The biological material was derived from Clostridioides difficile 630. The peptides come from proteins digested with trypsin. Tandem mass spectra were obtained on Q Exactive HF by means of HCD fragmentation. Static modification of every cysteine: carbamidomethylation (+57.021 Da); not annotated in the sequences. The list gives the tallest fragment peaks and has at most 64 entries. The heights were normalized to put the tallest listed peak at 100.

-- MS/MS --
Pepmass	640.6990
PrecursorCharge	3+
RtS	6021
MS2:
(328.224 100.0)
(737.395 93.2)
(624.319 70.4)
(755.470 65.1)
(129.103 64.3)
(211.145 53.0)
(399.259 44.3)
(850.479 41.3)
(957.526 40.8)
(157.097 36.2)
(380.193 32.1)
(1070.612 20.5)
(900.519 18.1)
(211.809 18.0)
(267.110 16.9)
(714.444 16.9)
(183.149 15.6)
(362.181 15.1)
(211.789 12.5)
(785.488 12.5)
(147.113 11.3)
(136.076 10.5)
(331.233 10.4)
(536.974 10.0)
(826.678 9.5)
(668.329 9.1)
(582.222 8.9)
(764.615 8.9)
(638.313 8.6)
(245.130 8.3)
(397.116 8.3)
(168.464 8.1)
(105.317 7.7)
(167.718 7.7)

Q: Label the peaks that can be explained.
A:
- y1-H2O, 129.10
- y1, 147.11
- int(LP-CO), 183.15
- int(LP), 211.15
- int(PF), 245.13
- b2, 267.11
- y3, 331.23
- b3-H2O, 362.18
- b3, 380.19
- b5, 624.32
- b6, 737.40
- y7, 755.47
- b7, 850.48
- y9, 957.53
- y10, 1070.61

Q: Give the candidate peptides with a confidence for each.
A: HELPFILLSDPDLVAIK (prob. 99%)

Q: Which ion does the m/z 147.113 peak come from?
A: The identity of the m/z 147.113 peak is y1: the last residue (K), charge 1+.

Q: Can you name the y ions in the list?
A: y1, y3, y7, y9 and y10.

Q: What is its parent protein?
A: thioredoxin-dependent peroxiredoxin (bcp, Q187D3), residues 83 to 99.